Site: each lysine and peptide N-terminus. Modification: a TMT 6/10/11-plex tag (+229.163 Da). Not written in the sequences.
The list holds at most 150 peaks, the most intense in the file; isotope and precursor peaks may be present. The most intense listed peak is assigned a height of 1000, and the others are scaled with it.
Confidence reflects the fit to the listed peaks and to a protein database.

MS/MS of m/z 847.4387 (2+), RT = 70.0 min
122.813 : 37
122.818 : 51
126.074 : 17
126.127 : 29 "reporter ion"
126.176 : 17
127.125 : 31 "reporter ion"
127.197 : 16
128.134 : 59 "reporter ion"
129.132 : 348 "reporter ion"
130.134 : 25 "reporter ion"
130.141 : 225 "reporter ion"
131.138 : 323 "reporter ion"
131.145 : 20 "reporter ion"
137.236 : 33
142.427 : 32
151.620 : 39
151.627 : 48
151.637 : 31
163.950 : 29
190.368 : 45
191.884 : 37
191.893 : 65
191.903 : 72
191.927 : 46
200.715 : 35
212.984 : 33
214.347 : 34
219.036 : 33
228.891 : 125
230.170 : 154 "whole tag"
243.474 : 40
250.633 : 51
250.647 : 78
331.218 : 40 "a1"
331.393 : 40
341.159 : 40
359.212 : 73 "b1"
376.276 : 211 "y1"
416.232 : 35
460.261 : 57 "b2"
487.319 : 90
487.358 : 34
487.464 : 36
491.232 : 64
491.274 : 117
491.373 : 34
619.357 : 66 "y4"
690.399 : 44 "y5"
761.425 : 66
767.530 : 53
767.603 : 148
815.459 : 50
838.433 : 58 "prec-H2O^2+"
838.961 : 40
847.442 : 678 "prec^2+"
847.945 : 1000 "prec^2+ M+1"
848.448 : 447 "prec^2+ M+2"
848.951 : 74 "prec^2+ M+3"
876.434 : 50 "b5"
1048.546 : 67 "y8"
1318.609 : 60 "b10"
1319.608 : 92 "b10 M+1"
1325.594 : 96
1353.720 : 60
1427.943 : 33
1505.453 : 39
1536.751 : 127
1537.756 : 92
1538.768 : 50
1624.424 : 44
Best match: ETWTEQAAGDK
Confidence in the match: strong
Formula: C68[13C]8H118N16[15N]2O25
Precursor error: -5.7 ppm
Bonds covered: 7 of 10
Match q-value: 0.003
Stretches of unproven order: T4-E5, A8-D10

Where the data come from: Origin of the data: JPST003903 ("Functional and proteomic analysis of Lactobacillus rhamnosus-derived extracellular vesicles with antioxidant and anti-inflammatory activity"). The sample material stems from Lacticaseibacillus rhamnosus. The digesting enzyme was trypsin. Fragmentation | HCD.